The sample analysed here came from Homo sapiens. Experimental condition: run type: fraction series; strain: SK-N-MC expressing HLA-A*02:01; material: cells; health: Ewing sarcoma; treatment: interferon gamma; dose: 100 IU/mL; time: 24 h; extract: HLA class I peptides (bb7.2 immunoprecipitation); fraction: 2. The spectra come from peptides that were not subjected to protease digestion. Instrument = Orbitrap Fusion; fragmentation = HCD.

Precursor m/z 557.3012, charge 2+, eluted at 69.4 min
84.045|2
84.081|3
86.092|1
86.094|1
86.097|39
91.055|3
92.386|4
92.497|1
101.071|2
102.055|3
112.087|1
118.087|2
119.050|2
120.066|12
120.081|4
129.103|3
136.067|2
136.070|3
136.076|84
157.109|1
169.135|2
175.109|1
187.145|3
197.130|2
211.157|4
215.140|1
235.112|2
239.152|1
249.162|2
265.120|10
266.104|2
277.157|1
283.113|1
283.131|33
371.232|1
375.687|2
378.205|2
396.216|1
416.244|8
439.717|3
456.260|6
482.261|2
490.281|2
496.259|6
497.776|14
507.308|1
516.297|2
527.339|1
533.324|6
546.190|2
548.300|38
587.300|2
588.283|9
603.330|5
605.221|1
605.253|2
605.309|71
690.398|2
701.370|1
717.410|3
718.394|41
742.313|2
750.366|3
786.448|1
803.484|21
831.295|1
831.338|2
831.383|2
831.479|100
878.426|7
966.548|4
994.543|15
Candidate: RVFSDIIYT
Match probability: 0.99
Chemical formula: C52H80N12O15; Calculated mass: 1112.5866 Da; Mass error: +1.1 ppm; Backbone bonds with an ion: 5 of 8; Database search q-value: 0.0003; Protein match: THO complex subunit 2 (THOC2, Q8NI27); Protein positions: 1019-1027; Species: Homo sapiens; Measured neutral mass: 1112.588 Da; Order taken from the database: R1-S4
Peaks accounted for: 120.066 [y1], 283.131 [y2], 396.216 [y3], 490.281 [b4], 605.309 [b5], 718.394 [b6], 831.479 [b7], 416.244 [b7(2+)], 994.543 [b8], 497.776 [b8(2+)], 102.055 [y1-H2O], 265.120 [y2-H2O], 378.205 [y3-H2O], 239.152 [b2-NH3], 587.300 [b5-H2O], 588.283 [b5-NH3], 701.370 [b6-NH3], 690.398 [a6], 803.484 [a7], 966.548 [a8], 548.300 [parent-H2O(2+)], 249.162 [internal IY-CO], 277.157 [internal IY], 86.097 [immonium L/I], 112.087 [immonium R-NH3], 120.081 [immonium F], 136.076 [immonium Y]
Apparently also in the isolation window: RLADFM(+15.99)QLC (2+, m/z 556.77): 235.112 [y2], 456.260 [b4], 603.330 [b5], 750.366 [b6], 878.426 [b7]